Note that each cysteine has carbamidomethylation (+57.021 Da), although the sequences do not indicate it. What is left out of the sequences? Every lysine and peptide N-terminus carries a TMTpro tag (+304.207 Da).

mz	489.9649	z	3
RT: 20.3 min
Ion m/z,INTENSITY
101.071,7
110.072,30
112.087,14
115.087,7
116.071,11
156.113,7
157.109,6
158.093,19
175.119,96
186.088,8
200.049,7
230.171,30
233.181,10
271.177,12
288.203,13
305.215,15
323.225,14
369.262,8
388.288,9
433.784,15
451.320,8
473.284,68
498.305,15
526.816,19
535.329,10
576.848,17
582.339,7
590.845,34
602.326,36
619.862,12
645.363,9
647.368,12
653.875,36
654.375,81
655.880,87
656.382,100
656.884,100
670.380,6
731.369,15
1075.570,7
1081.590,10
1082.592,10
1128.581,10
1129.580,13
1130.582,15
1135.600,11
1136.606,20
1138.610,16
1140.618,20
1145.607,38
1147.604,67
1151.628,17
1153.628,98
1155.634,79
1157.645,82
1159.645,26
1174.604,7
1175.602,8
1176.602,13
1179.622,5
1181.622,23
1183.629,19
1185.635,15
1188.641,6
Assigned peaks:
| m/z | ion |
|---|---|
| 175.119 | y1 +R |
| 288.203 | y2 +I |
| 473.284 | y4 +GQ |
| 602.326 | y5 +E |
| 731.369 | y6 +E |
| 369.262 | b1^2 +K |
| 433.784 | b2^2 +E |
| 498.305 | b3^2 +E |
| 526.816 | b4^2 +G |
| 590.845 | b5^2 +Q |
| 157.109 | y1-H2O |
| 158.093 | y1-NH3 |
| 271.177 | y2-NH3 |
| 101.071 | Q immonium |
| 112.087 | R-NH3 immonium |
| 305.215 | tag ion |
ID: KEEGQIR
How sure: secure, 99%
Other possibilities: n/a
Modifications: only the fixed ones | Molecular formula: C51[13C]14H112N14[15N]4O19 | Theoretical neutral mass: 1466.8702 Da | Cleavages seen: 6 of 6 | Protein match: mRNA export factor GLE1 (GLE1, Q53GS7) | Residues: 238-244 | Residues whose order the peaks leave open: none

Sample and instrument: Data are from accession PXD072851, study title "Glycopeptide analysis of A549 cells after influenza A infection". Cells lysed in strong lysis buffer, trypsin digestion, TMT labelling, glycopeptide enrichment with phenylboronic acid beads (glyco proteome), off-line pre-fractionation, nano-LC-MS/MS on Orbitrap (Q Exactive Plus / Exploris 480). Sample details: organism: Homo sapiens; influenza A virus; strain: A549; material: cells; fraction: F13. The sample was digested using trypsin. Fragmentation | HCD.